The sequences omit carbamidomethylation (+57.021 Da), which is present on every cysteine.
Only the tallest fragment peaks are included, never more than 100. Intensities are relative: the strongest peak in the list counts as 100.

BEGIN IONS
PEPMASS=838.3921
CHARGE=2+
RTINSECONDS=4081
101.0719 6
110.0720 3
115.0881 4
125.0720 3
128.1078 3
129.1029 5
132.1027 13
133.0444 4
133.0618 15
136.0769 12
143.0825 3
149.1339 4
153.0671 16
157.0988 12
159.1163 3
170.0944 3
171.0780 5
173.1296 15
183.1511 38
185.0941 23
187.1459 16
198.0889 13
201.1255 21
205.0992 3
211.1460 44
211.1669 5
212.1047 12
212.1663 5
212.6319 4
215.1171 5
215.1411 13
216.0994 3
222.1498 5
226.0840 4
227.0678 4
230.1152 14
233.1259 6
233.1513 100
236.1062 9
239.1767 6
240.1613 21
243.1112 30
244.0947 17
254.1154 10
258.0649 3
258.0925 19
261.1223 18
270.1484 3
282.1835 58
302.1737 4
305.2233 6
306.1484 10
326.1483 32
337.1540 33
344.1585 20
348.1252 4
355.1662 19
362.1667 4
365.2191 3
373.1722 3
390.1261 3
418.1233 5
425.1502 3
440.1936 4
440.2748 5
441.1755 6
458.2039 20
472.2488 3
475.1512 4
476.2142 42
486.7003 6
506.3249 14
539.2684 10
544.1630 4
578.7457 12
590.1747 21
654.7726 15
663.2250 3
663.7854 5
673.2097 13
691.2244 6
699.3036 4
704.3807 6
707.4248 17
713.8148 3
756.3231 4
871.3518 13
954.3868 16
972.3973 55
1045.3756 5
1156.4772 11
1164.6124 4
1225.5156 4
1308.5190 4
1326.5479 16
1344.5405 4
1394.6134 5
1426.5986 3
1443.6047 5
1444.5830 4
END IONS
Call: PLAPCCGDTPSSTVTL
Reliability: 0.99
Mods: only the fixed ones
Formula: C69H114N18O26S2
Backbone bonds with an ion: 10 of 15
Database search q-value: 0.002
Annotation: 132.1027: y1+ +L, 233.1513: y2+ +T, 704.3807: y7+, 1394.6134: y13+, 211.1460: b2+ +PL, 282.1835: b3+ +A, 539.2684: b5+ +PC, 699.3036: b6+ +C, 756.3231: b7+ +G, 871.3518: b8+ +D, 972.3973: b9+ +T, 1156.4772: b11+ +PS, 215.1411: y2-H2O+, 954.3868: b9-H2O+, 1225.5156: b12-H2O+, 1326.5479: b13-H2O+, 183.1511: a2+, 302.1737: internal TVT, 373.1722: internal TPSS, 418.1233: internal PCC, 590.1747: internal PCCGD, 691.2244: internal PCCGDT, 133.0444: immonium C(cam)

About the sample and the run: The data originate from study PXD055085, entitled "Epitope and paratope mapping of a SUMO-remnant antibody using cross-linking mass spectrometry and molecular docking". This one is from Oryctolagus sp. 'Rabbit_OD'. The study characterises a rabbit SUMO-remnant antibody that enriches peptides carrying the NQTGG remnant. It uses de novo sequencing of the antibody after digestion with different proteases, and cross-linking of the antibody with NQTGG-containing peptides, to map the paratope and key residues in the complementarity-determining regions. Conditions of this sample: material: purified SUMO-remnant antibody; treatment: cross-linked with NQTGG peptide (DSS). Digestion protease: chymotrypsin.